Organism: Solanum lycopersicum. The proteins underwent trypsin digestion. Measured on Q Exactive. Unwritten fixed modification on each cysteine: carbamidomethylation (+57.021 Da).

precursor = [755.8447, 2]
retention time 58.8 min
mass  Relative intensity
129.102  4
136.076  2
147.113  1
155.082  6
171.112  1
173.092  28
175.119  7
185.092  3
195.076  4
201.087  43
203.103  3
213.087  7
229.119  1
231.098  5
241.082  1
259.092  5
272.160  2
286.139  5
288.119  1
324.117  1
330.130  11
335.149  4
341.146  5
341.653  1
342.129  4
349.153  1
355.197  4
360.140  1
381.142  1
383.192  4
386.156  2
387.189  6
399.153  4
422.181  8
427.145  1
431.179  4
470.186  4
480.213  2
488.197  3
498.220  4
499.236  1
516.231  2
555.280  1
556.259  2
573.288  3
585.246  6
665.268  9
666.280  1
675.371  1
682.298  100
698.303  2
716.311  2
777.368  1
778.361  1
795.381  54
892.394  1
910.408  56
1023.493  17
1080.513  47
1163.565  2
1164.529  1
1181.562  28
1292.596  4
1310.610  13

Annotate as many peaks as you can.
ion	m/z
y1 +R	175.12
y2 +C	335.15
y3 +S	422.18
y4 +Y	585.25
y5 +P	682.30
y6 +L	795.38
y7 +D	910.41
y8 +L	1023.49
y9 +G	1080.51
y10 +T	1181.56
y11 +E	1310.61
b2 +AE	201.09
b3 +E	330.13
b4 +T	431.18
b5 +G	488.20
b7 +LD	716.31
y5-NH3	665.27
y6-H2O	777.37
y6-NH3	778.36
y7-H2O	892.39
y10-NH3	1164.53
y11-H2O	1292.60
b5-H2O	470.19
b7-H2O	698.30
a2	173.09
internal GL	171.11
internal ET-CO	203.10
internal ET-H2O	213.09
internal LD	229.12
internal ET	231.10
internal EE-H2O	241.08
internal EE	259.09
internal TGL	272.16
internal GLD	286.14
internal ETG	288.12
internal EET-H2O	342.13
internal EET	360.14
internal TGLD	387.19
Imm-Y	136.08

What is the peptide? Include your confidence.
AEETGLDLPYSCR
Confidence: 99%
Also possible: -

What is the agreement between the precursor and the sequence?
From the calculated m/z, 755.8458, an error of -1.4 ppm follows.

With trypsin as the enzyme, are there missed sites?
Count: 0.

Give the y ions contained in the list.
y1, y2, y3, y4, y5, y6, y7, y8, y9, y10 and y11.

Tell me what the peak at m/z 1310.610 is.
At m/z 1310.610 the ion is y11, which denotes the last 11 residues (ETGLDLPYSCR), charge 1+.